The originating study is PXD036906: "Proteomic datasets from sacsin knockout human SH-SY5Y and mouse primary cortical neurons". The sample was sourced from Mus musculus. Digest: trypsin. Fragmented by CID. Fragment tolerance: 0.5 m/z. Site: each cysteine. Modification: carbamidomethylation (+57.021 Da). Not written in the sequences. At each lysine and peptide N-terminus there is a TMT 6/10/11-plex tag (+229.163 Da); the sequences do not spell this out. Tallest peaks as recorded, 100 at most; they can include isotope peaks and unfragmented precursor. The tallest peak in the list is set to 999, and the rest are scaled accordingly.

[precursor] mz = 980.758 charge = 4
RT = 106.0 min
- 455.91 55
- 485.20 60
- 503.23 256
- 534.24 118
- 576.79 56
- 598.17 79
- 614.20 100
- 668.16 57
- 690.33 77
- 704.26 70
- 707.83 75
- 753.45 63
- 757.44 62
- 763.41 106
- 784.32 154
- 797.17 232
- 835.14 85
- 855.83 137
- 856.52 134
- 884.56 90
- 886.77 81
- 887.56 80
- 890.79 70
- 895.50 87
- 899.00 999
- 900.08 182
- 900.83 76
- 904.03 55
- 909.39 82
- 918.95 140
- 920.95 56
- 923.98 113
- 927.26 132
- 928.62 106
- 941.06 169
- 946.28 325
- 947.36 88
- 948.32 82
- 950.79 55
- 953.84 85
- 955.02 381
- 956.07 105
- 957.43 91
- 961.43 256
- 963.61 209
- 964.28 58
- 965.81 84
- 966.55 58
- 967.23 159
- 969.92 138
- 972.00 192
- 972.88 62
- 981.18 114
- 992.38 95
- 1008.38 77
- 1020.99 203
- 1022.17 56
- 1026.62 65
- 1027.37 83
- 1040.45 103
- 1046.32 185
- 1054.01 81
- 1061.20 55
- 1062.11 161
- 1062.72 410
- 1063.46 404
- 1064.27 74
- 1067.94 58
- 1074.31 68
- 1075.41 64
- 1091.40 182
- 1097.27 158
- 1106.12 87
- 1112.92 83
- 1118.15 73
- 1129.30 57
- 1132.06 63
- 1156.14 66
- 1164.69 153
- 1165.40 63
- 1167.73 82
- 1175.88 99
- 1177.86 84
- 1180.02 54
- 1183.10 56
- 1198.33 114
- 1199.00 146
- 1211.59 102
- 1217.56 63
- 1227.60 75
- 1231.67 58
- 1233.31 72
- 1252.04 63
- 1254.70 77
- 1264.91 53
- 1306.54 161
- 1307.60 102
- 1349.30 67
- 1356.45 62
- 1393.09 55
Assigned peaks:
534.24 b8^2
784.32 y6
884.56 b16^2
899.00 y13^2
909.39 y23^3
941.06 b17^2
969.92 b18^2
1020.99 y16^2
1062.72 b20^2
1091.40 b21^2
1199.00 y20^2
1306.54 y22^2
Ranking:
1. GIREPVSVGALSEGEGLGADGPEQKEDTFDVFR, almost certain
Calculated mass: 3919.0005 Da | Bond coverage: 10 of 32 | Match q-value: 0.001 | Protein: SURP and G-patch domain-containing protein 2 (Sugp2, Q8CH09) | Position in protein: 1021-1053